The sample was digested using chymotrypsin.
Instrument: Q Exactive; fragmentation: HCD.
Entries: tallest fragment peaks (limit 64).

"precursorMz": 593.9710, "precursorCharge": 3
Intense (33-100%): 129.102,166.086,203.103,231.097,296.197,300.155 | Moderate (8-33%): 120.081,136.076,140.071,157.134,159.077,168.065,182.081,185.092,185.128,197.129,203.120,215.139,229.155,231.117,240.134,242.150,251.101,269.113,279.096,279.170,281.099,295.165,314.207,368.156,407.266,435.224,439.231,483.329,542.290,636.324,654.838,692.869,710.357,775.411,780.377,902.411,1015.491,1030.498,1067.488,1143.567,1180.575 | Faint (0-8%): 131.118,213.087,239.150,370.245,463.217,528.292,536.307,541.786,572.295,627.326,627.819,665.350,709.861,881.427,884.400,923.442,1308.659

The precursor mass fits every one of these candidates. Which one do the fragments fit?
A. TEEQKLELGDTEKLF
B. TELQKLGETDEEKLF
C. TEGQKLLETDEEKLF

B, that is, TELQKLGETDEEKLF. The number of matched b and y ions is 7 for A, 13 for B and 9 for C.

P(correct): 99%
Fragment matches:
166.09 → y1
279.17 → y2
407.27 → y3
536.31 → y4
665.35 → y5
780.38 → y6
881.43 → y7
1067.49 → y9
1180.58 → y10
1308.66 → y11
654.84 → y11++
775.41 → y13++
231.10 → b2
709.86 → y12-H2O++
710.36 → y12-NH3++
213.09 → b2-H2O
203.10 → a2
300.16 → internal-LGE
370.25 → internal-LQK
483.33 → internal-LQKL
120.08 → Imm-F